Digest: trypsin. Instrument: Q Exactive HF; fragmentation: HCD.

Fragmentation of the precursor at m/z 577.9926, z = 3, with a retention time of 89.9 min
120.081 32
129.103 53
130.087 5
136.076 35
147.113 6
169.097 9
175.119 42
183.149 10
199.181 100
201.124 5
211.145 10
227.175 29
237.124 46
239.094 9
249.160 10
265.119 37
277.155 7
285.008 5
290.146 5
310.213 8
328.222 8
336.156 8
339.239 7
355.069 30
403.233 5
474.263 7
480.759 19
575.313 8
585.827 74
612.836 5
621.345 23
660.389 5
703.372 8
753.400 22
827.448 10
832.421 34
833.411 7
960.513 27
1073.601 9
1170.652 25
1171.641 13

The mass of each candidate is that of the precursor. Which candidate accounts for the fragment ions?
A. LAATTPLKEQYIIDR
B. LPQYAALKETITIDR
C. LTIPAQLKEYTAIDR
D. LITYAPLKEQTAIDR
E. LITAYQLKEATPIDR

Option D: LITYAPLKEQTAIDR. For the b and y ions, the match counts are 3 for A, 4 for B, 6 for C, 16 for D and 8 for E.

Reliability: firm, 99%
Ions assigned: imm. Y = 136.076; int(AP) = 169.097; y1 = 175.119; int(PL-CO) = 183.149; a2 = 199.181; int(PL) = 211.145; b2 = 227.175; int(TY-CO) = 237.124; int(TY) = 265.119; y2 = 290.146; b3-H2O = 310.213; b3 = 328.222; int(TYA) = 336.156; int(PLK) = 339.239; y3 = 403.233; y4 = 474.263; y8 2+ = 480.759; y5 = 575.313; y10 2+ = 585.827; y11-NH3 2+ = 612.836; y11 2+ = 621.345; y6 = 703.372; y13 2+ = 753.400; y7 = 832.421; y8 = 960.513; y9 = 1073.601; y10 = 1170.652